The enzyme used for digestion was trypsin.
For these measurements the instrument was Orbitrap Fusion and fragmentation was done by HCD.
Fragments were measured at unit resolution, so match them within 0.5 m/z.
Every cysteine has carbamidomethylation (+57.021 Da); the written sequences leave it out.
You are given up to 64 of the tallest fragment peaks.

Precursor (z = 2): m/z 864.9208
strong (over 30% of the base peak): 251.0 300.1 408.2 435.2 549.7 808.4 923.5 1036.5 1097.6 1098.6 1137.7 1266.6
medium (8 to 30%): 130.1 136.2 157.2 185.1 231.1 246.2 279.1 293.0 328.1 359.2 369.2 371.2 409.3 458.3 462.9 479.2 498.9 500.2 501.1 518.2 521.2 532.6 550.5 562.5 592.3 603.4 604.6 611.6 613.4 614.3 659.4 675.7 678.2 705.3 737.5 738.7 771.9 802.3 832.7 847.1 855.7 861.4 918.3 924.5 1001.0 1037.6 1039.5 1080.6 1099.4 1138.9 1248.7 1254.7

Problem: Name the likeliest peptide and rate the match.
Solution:
  IADYETLDAFDQTVK [0.99]

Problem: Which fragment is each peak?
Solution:
* 130.1 = y1-17
* 136.2 = immonium Y
* 157.2 = a2
* 185.1 = b2
* 246.2 = y2
* 300.1 = b3
* 435.2 = a4
* 458.3 = y4-17
* 592.3 = b5
* 737.5 = y6
* 808.4 = y7
* 923.5 = y8
* 924.5 = y8 13C
* 1036.5 = y9
* 1037.6 = y9 13C
* 1137.7 = y10
* 1266.6 = y11

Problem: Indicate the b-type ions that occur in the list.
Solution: b2, b3 and b5.

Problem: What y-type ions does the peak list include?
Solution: y2, y6, y7, y8, y9, y10 and y11.